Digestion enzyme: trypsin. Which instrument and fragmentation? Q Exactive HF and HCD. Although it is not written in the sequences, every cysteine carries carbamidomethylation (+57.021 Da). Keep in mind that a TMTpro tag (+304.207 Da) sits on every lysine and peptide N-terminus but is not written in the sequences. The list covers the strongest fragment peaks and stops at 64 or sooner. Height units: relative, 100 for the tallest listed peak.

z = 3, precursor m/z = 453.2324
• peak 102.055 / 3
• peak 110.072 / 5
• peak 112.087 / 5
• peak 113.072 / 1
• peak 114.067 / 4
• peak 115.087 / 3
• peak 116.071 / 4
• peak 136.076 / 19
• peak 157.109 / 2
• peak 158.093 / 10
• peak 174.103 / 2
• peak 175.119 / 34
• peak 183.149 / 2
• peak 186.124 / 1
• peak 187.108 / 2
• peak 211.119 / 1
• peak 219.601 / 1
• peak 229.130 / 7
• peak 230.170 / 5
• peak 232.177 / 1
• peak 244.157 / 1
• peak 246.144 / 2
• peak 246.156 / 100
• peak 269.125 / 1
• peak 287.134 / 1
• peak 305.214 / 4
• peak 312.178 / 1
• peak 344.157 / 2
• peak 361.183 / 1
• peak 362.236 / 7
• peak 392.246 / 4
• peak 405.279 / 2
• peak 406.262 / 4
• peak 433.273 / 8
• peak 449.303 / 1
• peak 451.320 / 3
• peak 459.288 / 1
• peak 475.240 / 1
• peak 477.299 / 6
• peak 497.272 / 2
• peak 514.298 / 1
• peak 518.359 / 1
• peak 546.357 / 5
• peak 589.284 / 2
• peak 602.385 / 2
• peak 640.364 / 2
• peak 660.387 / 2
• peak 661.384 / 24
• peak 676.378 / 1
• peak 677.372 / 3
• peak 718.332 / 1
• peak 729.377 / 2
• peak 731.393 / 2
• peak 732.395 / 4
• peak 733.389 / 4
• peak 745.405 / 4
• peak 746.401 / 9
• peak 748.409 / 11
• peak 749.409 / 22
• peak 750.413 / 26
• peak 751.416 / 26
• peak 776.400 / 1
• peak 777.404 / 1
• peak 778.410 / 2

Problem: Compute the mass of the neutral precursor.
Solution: The calculation (m/z − 1.00728) × 3 returns 1356.675 Da.

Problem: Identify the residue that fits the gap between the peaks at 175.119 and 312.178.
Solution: They sit 137.059 apart, and that matches histidine (H) (residue mass 137.059).

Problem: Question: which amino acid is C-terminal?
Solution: Arginine (R).

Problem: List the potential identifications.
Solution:
1. TAYENYHR	confident

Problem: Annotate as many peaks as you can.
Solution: y1 (175.119), y2 (312.178), y3 (475.240), y4 (589.284), y5 (718.332), b1 (406.262), b2 (477.299), b3 (640.364), y1-18 (157.109), y1-17 (158.093), b2-18 (459.288), a2 (449.303), Imm-E (102.055), Imm-H (110.072), Imm-R-17 (112.087), Imm-Y (136.076), cleaved tag (305.214)

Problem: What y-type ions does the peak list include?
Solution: y1, y2, y3, y4 and y5.

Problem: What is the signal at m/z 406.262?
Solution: m/z 406.262 = b1; the first residue (T), charge 1+.

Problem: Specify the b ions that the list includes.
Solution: b1, b2 and b3.